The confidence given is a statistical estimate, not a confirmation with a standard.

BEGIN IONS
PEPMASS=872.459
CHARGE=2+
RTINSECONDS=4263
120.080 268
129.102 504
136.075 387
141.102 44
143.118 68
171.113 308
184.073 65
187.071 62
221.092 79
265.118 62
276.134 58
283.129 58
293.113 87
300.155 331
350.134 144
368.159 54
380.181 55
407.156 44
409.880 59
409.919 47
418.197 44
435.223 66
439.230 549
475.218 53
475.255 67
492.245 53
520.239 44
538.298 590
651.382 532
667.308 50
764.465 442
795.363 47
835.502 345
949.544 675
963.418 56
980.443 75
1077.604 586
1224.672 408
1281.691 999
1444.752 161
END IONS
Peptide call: LGEYGFQNALIVRYT
Chance of being right: 0.99
PTMs: none | Explained intensity: 88% | Source protein: Albumin (ALB, P02769) | Position in protein: 421-435 | Species: Bos taurus | Measured neutral mass: 1742.903 Da
Peak labels: 283.129 y2, 439.230 y3, 538.298 y4, 651.382 y5, 764.465 y6, 835.502 y7, 949.544 y8, 1077.604 y9, 1224.672 y10, 1281.691 y11, 1444.752 y12, 171.113 b2, 300.155 b3, 520.239 b5, 667.308 b6, 795.363 b7, 980.443 b9, 265.118 y2-H2O, 963.418 b9-NH3, 143.118 a2, 492.245 a5, 187.071 int GE, 221.092 int YG, 276.134 int FQ, 293.113 int EY, 350.134 int GEY, 368.159 int YGF, 407.156 int GEYG, 120.080 F immonium, 136.075 Y immonium

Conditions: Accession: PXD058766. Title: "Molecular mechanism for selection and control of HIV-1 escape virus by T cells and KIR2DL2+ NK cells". The study covers Homo sapiens and Human immunodeficiency virus 1. HLA class I-peptide complexes immunoprecipitated with W6/32 from infected cells, acid-eluted, RP-HPLC pre-fractionated into odd/even pools; nanoLC C18 60 min gradient, Q Exactive HF-X DDA, HCD. Experimental condition: strain: CD4.221-C*12:02; material: B lymphoblastoid cells; treatment: HIV-1 NL4-3 PolV472A infection; genotype: virus Pol V472A mutant; time: 3 days post infection; extract: HLA class I peptides (W6/32 immunoprecipitation); fraction: even fraction pool. Protease: none.